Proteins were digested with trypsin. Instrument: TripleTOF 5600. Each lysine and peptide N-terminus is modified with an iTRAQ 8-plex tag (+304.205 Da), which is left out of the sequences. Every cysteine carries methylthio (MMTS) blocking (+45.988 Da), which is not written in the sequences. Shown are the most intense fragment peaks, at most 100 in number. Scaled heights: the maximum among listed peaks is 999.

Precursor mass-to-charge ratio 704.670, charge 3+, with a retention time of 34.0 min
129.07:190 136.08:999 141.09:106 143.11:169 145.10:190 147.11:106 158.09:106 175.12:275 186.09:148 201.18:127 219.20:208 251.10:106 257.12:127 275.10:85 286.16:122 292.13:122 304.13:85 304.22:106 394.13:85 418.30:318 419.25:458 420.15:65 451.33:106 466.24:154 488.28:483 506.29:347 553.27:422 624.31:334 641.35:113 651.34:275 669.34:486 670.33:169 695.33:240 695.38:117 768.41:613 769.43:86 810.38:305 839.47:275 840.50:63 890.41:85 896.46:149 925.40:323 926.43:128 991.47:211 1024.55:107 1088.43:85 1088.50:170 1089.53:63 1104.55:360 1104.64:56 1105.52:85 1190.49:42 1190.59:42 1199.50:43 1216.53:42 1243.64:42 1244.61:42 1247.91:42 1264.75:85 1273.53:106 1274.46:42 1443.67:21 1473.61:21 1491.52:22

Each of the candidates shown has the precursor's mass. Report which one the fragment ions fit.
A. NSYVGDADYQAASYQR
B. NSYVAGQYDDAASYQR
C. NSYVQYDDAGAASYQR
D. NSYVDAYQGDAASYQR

The answer is B, NSYVAGQYDDAASYQR.

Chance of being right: 0.99
Marked peaks: y1 175.12; y3 466.24; y4 553.27; y5 624.31; y7 810.38; y8 925.40; y10 1216.53; y11 1273.53; y13 1443.67; b1 419.25; b2 506.29; b3 669.34; b4 768.41; b5 839.47; b6 896.46; b7 1024.55; y1-NH3 158.09; y2-NH3 286.16; y10-NH3 1199.50; b2-H2O 488.28; b3-H2O 651.34; a3 641.35; internal GQ 186.09; internal AGQ 257.12; imm Y 136.08